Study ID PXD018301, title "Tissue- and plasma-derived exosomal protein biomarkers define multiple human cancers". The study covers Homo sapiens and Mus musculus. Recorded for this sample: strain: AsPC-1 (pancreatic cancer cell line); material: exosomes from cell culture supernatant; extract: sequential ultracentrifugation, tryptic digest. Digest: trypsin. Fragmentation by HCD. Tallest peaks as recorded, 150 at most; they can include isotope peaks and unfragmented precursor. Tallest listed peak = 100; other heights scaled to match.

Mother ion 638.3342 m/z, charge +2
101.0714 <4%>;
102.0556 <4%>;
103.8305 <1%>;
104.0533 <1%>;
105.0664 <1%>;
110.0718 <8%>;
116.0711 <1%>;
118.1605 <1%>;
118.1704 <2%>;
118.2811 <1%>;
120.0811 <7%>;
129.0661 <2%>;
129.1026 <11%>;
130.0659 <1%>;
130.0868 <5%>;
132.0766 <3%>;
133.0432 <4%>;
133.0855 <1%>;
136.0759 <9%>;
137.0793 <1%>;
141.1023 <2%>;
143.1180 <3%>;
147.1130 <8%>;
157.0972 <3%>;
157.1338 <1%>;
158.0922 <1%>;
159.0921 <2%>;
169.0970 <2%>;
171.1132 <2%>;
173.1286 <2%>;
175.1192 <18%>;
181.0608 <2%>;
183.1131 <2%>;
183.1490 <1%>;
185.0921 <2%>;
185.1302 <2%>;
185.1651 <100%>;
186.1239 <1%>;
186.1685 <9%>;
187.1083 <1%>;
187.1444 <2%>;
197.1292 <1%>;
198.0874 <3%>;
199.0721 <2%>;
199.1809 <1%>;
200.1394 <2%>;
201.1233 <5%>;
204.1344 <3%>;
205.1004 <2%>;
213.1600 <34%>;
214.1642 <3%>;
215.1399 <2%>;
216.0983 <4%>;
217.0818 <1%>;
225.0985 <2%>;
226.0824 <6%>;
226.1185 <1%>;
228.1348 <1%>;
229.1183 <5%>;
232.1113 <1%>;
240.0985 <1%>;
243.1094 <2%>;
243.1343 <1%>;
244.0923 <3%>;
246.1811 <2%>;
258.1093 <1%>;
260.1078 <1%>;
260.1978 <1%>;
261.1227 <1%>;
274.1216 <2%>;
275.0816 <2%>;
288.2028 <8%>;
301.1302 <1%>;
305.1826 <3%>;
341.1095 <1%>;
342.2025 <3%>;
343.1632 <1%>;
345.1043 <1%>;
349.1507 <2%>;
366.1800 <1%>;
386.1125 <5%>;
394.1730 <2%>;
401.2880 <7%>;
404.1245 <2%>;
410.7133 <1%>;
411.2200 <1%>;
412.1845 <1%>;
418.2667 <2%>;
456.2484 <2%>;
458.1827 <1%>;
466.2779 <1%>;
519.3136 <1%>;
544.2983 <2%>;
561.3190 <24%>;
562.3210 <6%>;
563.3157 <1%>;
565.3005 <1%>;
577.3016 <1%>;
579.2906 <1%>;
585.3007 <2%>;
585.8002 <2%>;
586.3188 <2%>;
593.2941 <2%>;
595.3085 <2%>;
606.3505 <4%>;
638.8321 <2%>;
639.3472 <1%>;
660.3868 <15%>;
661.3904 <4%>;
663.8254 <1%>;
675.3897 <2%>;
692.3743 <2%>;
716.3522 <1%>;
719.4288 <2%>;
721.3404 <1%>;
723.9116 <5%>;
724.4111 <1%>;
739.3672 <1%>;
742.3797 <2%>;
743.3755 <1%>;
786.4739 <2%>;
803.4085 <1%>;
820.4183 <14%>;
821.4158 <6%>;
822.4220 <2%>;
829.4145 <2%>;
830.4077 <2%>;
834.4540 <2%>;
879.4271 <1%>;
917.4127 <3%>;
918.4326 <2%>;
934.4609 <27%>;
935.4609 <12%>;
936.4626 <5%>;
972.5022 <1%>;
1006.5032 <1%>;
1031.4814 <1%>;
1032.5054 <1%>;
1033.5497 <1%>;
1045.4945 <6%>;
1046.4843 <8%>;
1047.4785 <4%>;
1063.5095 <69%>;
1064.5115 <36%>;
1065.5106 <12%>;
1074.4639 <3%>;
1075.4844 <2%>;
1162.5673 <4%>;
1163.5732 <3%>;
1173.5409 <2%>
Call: LVENC(+57.02)VC(+57.02)LLR
Est. probability: 99%
Could also be: n/a
Elemental formula: C53H94N16O16S2; Calculated mass: 1274.6475 Da; Mass error: +5.0 ppm; Matched intensity: 69%; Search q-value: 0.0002; Neutral mass: 1274.654 Da; Order not shown by the fragments: none
Peak labels: 102.06 = imm. E; 133.04 = imm. C(cam); 158.09 = y1-NH3+; 175.12 = y1+; 185.17 = a2+; 186.17 = a2+ isotope; 201.12 = internal-VE-CO; 213.16 = b2+; 214.16 = b2+ isotope; 216.10 = internal-EN-CO; 226.08 = internal-EN-H2O; 229.12 = internal-VE; 232.11 = internal-C(+57.02)V-CO; 244.09 = internal-EN; 260.11 = internal-C(+57.02)V; 274.12 = internal-C(+57.02)L; 275.08 = internal-NC(+57.02); 288.20 = y2+; 342.20 = b3+; 343.16 = internal-VEN; 386.11 = internal-ENC(+57.02)-H2O; 401.29 = y3+; 404.12 = internal-ENC(+57.02); 410.71 = y6++; 456.25 = b4+; 561.32 = y4+; 562.32 = y4+ isotope; 660.39 = y5+; 661.39 = y5+ isotope; 820.42 = y6+; 821.42 = y6+ isotope; 822.42 = y6+ 2nd isotope; 934.46 = y7+; 935.46 = y7+ isotope; 936.46 = y7+ 2nd isotope; 1045.49 = y8-H2O+; 1046.48 = y8-NH3+; 1047.48 = y8-NH3+ isotope; 1063.51 = y8+; 1064.51 = y8+ isotope; 1065.51 = y8+ 2nd isotope; 1162.57 = y9+; 1163.57 = y9+ isotope